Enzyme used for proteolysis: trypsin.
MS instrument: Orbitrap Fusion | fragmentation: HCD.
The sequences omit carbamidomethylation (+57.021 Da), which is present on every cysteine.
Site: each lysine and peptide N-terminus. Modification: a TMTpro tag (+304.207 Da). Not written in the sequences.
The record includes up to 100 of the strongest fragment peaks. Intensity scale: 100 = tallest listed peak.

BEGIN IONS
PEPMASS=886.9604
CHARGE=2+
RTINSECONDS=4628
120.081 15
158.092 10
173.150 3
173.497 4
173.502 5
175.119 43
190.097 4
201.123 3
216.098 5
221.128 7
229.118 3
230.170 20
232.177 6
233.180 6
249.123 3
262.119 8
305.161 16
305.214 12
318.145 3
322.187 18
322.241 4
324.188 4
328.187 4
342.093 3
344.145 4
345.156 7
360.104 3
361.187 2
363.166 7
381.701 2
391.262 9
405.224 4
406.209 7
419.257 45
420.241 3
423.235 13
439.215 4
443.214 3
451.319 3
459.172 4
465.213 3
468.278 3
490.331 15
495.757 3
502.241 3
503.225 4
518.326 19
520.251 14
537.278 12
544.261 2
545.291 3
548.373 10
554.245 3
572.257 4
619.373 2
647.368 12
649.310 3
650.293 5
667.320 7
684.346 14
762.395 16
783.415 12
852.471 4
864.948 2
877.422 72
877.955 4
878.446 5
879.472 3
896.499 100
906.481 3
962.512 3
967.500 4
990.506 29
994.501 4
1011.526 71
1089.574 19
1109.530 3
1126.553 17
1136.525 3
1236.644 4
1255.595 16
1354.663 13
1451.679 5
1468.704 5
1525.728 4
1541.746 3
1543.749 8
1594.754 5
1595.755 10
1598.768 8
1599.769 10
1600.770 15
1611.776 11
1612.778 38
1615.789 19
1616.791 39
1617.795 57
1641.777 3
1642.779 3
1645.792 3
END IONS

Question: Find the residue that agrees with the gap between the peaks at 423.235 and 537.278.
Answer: Gap 114.043: asparagine (N), residue mass 114.043.

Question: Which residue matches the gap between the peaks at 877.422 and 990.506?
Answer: The two peaks differ by 113.084; this matches leucine or isoleucine (L/I), residue mass 113.084.

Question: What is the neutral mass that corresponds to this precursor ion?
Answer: Result 1771.906 Da; calc: (m/z − 1.00728) × 2.

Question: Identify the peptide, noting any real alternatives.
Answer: NVEDDIVFNTFR 99%

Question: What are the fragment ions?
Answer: immonium F 120.081, y1-NH3 158.092, y1 175.119, VE-CO internal 201.123, NT internal 216.098, TF-CO internal 221.128, VE internal 229.118, TF internal 249.123, FN internal 262.119, y2-NH3 305.161, whole tag 305.214, y2 322.187, DIV internal 328.187, EDD-H2O internal 342.093, VED internal 344.145, FNT-H2O internal 345.156, EDD internal 360.104, VFN internal 361.187, FNT internal 363.166, a1 391.262, y3-H2O 405.224, y3-NH3 406.209, b1 419.257, y3 423.235, DDIV internal 443.214, VEDD internal 459.172, a2 490.331, b2 518.326, y4-NH3 520.251, y4 537.278, a3 619.373, b3 647.368, y5-NH3 667.320, y5 684.346, b4 762.395, y6 783.415, b5 877.422, precursor-H2O^2 877.955, precursor-NH3^2 878.446, y7-NH3 879.472, y7 896.499, a6 962.512, b6 990.506, y8-NH3 994.501, y8 1011.526, b7 1089.574, y9-NH3 1109.530, y9 1126.553, b8 1236.644, y10 1255.595, y11 1354.663